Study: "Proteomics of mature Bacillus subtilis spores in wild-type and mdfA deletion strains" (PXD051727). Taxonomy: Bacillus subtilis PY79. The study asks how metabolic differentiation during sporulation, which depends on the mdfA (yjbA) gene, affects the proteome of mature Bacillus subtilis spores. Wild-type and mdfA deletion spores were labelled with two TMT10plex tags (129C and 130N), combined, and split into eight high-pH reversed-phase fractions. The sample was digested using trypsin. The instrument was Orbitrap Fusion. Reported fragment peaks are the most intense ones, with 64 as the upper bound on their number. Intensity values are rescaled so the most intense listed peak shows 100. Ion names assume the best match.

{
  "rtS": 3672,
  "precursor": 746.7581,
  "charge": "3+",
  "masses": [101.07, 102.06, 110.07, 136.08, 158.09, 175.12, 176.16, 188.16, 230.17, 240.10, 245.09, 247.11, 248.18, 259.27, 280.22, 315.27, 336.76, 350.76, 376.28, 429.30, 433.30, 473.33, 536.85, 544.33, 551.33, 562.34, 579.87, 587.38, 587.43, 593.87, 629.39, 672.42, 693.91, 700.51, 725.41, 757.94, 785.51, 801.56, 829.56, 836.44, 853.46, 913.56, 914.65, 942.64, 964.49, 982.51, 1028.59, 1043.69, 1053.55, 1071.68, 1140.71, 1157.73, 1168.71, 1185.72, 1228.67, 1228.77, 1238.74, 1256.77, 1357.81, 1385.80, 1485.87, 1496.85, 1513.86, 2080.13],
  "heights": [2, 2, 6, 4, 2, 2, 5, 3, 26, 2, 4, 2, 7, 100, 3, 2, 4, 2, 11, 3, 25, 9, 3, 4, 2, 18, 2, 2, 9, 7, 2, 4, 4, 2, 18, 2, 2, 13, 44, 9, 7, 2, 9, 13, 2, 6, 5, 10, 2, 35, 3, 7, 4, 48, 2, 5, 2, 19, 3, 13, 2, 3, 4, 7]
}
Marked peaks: y1 +K(+229.16) at 376.28, y2 +G at 433.30, y3 +E at 562.34, y4 +Y at 725.41, y5 +Q at 853.46, y6 +E at 982.51, y7 +A at 1053.55, b1 +(+229.16)-K(+229.16) at 587.43, b2 +L at 700.51, b2++ at 350.76, b3 +E at 829.56, b4 +L at 942.64, b5 +E at 1071.68, b6 +N at 1185.72, b7 +A at 1256.77, b8 +E at 1385.80, b9 +Q at 1513.86, y3-H2O at 544.33, y5-NH3 at 836.44, b6-NH3 at 1168.71, b7-H2O at 1238.74, b9-NH3 at 1496.85, a3 at 801.56, a4 at 914.65, a5 at 1043.69, a6 at 1157.73, a7 at 1228.77, a8 at 1357.81, a9 at 1485.87, imm(Q) at 101.07, imm(E) at 102.06, imm(Y) at 136.08, cleaved tag at 230.17
Top candidate: (+229.16)-K(+229.16)LELENAEQYEGK(+229.16)
Estimated confidence: confident
Modified residues: a TMT 6/10/11-plex tag on the N-terminus, a TMT 6/10/11-plex tag on K1 and a TMT 6/10/11-plex tag on K13
Molecular formula: C91[13C]12H167N20[15N]3O31
Error: +0.6 ppm
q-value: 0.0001
Species: Bacillus subtilis
Observed mass: 2237.252 Da
Residues the ladder does not order: none